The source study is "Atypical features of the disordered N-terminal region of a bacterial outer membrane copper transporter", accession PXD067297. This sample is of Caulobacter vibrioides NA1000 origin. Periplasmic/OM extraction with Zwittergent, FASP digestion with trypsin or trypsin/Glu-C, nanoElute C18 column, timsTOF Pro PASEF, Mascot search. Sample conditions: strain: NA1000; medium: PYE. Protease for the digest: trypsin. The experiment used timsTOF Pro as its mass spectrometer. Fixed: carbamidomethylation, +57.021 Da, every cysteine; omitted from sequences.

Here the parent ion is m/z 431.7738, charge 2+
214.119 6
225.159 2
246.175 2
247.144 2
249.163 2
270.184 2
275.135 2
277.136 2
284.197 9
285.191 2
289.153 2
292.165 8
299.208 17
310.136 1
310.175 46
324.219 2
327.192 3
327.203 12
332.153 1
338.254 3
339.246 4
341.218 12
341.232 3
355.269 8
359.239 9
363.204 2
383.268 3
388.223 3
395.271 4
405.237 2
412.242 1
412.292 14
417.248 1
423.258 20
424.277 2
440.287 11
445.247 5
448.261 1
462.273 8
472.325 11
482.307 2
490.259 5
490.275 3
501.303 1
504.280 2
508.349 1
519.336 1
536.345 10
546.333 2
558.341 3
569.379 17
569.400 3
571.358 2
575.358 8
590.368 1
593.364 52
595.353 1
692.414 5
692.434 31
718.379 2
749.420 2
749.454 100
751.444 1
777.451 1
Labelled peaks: 214.119 -> int(GVG), 270.184 -> b3, 284.197 -> int(GLI), 292.165 -> y2-H2O, 299.208 -> a4, 310.175 -> y2, 327.203 -> b4, 383.268 -> int(VGLI), 412.292 -> a5, 423.258 -> y3, 440.287 -> b5, 536.345 -> y4, 593.364 -> y5, 692.434 -> y6, 749.454 -> y7
Assignment: LGVGLIYK, high
Bond coverage: 6 of 7
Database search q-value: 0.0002
Species: Caulobacter vibrioides
Measured neutral mass: 861.533 Da